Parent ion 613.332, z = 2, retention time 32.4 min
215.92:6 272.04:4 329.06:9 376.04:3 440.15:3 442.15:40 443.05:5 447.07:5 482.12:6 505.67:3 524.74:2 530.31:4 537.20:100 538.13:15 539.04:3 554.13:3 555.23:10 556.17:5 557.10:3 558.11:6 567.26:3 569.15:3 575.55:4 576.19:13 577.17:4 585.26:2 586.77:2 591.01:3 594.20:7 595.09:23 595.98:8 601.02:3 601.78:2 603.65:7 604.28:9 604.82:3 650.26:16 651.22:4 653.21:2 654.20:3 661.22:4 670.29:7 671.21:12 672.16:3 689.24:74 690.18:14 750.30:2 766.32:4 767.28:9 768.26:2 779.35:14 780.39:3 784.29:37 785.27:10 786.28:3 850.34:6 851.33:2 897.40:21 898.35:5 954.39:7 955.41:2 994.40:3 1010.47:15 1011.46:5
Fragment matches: no ion series assigned
Ranking: no confident match
Observed mass: 1224.649 Da

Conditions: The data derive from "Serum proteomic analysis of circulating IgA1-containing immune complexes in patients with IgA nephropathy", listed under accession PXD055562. Sample details: organism: Homo sapiens; material: blood serum; extract: polymeric IgA1 fraction. Cleavage enzyme: trypsin. The instrument was LTQ Orbitrap Velos. MS2 resolution: low (0.5 m/z tolerance).